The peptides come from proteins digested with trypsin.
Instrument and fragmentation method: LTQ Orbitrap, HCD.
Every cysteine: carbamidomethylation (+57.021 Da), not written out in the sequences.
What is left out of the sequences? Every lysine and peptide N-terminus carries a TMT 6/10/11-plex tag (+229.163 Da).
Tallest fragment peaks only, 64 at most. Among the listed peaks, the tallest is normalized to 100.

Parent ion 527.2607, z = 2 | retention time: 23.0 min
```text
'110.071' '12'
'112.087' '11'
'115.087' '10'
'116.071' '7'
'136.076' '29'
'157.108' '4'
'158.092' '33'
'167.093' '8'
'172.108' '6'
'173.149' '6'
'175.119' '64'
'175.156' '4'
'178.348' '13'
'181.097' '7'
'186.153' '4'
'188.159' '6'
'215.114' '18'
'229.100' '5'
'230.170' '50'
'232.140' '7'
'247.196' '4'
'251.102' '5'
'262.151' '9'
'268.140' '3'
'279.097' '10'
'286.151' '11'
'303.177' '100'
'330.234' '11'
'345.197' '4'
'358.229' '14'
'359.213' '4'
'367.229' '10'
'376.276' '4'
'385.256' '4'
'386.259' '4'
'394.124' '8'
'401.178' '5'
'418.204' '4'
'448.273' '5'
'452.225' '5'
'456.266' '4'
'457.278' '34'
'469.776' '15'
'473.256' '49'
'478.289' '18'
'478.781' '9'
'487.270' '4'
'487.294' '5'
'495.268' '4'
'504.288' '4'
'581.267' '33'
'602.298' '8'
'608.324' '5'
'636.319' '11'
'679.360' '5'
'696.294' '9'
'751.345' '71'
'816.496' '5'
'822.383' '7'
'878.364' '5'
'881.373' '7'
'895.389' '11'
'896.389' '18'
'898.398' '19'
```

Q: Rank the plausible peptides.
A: QDYDAGR
Confidence: 0.99

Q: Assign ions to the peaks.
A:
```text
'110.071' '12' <?>
'112.087' '11' <immonium R-NH3>
'115.087' '10' <?>
'116.071' '7' <?>
'136.076' '29' <immonium Y>
'157.108' '4' <y1-H2O>
'158.092' '33' <y1-NH3>
'167.093' '8' <?>
'172.108' '6' <?>
'173.149' '6' <?>
'175.119' '64' <y1>
'175.156' '4' <?>
'178.348' '13' <?>
'181.097' '7' <?>
'186.153' '4' <?>
'188.159' '6' <?>
'215.114' '18' <y2-NH3>
'229.100' '5' <?>
'230.170' '50' <whole tag>
'232.140' '7' <y2>
'247.196' '4' <?>
'251.102' '5' <int DY-CO>
'262.151' '9' <?>
'268.140' '3' <?>
'279.097' '10' <int DY>
'286.151' '11' <y3-NH3>
'303.177' '100' <y3>
'330.234' '11' <a1>
'345.197' '4' <?>
'358.229' '14' <b1>
'359.213' '4' <?>
'367.229' '10' <?>
'376.276' '4' <?>
'385.256' '4' <?>
'386.259' '4' <?>
'394.124' '8' <int DYD>
'401.178' '5' <y4-NH3>
'418.204' '4' <y4>
'448.273' '5' <?>
'452.225' '5' <?>
'456.266' '4' <?>
'457.278' '34' <?>
'469.776' '15' <?>
'473.256' '49' <b2>
'478.289' '18' <?>
'478.781' '9' <?>
'487.270' '4' <?>
'487.294' '5' <?>
'495.268' '4' <?>
'504.288' '4' <?>
'581.267' '33' <y5>
'602.298' '8' <?>
'608.324' '5' <a3>
'636.319' '11' <b3>
'679.360' '5' <?>
'696.294' '9' <y6>
'751.345' '71' <b4>
'816.496' '5' <?>
'822.383' '7' <b5>
'878.364' '5' <?>
'881.373' '7' <?>
'895.389' '11' <?>
'896.389' '18' <?>
'898.398' '19' <?>
```

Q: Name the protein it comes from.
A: Nuclear cap-binding protein subunit 2 (NCBP2, P52298, Homo sapiens), residues 140 to 146.